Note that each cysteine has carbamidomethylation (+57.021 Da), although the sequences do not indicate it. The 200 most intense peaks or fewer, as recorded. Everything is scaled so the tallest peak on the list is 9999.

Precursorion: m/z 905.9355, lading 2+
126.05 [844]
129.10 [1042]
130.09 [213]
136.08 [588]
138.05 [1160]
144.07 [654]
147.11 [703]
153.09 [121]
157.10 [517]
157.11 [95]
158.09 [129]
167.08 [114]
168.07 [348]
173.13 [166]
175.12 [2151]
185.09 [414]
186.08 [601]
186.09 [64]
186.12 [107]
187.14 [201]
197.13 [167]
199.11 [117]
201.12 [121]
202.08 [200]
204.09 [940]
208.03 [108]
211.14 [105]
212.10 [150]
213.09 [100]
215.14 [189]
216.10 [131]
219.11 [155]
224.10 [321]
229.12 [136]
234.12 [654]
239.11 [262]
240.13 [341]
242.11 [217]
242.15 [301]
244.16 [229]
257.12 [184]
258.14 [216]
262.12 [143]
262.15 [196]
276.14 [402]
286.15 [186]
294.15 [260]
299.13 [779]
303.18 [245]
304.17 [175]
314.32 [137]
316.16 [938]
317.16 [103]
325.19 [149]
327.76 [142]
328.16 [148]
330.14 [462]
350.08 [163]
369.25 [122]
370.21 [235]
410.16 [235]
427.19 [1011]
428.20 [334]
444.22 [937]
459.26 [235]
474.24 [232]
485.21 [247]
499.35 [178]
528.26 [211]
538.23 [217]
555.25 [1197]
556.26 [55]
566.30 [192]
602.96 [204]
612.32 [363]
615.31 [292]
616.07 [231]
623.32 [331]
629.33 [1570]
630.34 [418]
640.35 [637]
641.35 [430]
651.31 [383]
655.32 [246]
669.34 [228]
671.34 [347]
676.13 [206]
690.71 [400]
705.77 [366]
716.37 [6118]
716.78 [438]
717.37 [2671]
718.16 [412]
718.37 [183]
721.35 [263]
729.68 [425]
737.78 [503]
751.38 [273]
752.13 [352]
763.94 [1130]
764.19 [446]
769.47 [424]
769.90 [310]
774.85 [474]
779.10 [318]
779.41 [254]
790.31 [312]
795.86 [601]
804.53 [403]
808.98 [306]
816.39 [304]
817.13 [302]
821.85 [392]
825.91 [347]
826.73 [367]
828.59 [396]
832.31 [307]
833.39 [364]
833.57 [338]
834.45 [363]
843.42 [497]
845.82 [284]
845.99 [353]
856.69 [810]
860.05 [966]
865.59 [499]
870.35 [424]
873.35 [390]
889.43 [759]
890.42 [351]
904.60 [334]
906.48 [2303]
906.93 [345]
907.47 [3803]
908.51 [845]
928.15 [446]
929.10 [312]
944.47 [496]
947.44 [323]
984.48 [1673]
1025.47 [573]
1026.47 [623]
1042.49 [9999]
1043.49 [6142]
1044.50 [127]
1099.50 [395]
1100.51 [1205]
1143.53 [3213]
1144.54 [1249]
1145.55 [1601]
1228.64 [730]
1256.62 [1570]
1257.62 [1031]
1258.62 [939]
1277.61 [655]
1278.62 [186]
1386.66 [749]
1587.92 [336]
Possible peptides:
1. PSGGQQLTPNDSPTQQR (prob. 99%)
Modified residues: none; Calculated monoisotopic mass: 1809.8606 Da; Source protein: Putative rab5 (A0A3Q0KES8); Observed mass: 1809.856 Da
Labelled peaks:
1042.49 → y9
1043.49 → y9+i
716.37 → y6
1143.53 → y10
717.37 → y6+i
175.12 → y1
1145.55 → y10+2i
629.33 → y5
1256.62 → y11
1144.54 → y10+i
555.25 → b6
1257.62 → y11+i
427.19 → b5
1258.62 → y11+2i
299.13 → b4
1026.47 → y9-NH3+i
1025.47 → y9-NH3
157.10 → a2
330.14 → internal-SGGQ
630.34 → y5+i
185.09 → b2
651.31 → b7-NH3
612.32 → y5-NH3
428.20 → b5+i
224.10 → b3-H2O
242.15 → internal-QL
303.18 → y2
410.16 → b5-NH3
370.21 → internal-QQL
242.11 → b3
187.14 → internal-LT-CO
202.08 → internal-SGG
215.14 → internal-LT
286.15 → y2-NH3
257.12 → internal-QQ
718.37 → y6+2i
197.13 → internal-LT-H2O
212.10 → internal-PN
158.09 → y1-NH3
1044.50 → y9+2i
199.11 → internal-TP
167.08 → b2-H2O
157.11 → y1-H2O
556.26 → b6+i

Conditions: Source organism: Schistosoma mansoni. Experimental condition: material: male posterior third (back end); time: adult, 45 days after mouse infection; sex: male. Digestion was done with trypsin.